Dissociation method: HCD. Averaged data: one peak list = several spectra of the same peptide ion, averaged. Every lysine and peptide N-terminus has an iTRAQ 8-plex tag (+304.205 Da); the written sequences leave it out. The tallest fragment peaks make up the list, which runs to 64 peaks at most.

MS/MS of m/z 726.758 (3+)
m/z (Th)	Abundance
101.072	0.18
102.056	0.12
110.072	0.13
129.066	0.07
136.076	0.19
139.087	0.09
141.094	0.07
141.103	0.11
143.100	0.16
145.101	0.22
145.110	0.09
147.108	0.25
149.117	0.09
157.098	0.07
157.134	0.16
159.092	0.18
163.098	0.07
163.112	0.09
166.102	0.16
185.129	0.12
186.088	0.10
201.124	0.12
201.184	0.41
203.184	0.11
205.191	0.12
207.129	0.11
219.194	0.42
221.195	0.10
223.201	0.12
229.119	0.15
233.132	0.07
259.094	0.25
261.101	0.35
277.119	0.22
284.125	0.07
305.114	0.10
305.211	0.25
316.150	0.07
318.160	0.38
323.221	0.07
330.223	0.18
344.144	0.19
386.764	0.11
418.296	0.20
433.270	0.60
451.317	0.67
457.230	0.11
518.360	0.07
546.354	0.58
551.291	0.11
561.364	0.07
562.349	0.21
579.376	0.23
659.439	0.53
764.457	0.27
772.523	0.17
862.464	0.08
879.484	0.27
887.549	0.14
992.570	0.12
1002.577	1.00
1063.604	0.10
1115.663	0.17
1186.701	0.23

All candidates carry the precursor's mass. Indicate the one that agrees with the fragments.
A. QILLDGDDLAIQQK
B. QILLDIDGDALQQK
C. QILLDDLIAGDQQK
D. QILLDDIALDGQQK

Option D, QILLDDIALDGQQK.

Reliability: secure
Interpreted peaks: 451.32 = y1 +K; 579.38 = y2 +Q; 764.46 = y4 +GQ; 879.48 = y5 +D; 992.57 = y6 +L; 1063.60 = y7 +A; 433.27 = b1 +Q; 546.35 = b2 +I; 659.44 = b3 +L; 772.52 = b4 +L; 887.55 = b5 +D; 1002.58 = b6 +D; 1115.66 = b7 +I; 1186.70 = b8 +A; 561.36 = y2-H2O; 562.35 = y2-NH3; 862.46 = y5-NH3; 518.36 = a2; 157.13 = internal IA-CO; 185.13 = internal IA; 186.09 = internal GQ; 201.12 = internal LD-CO; 229.12 = internal LD; 344.14 = internal LDD; 457.23 = internal LLDD; 101.07 = imm Q; 305.21 = tag ion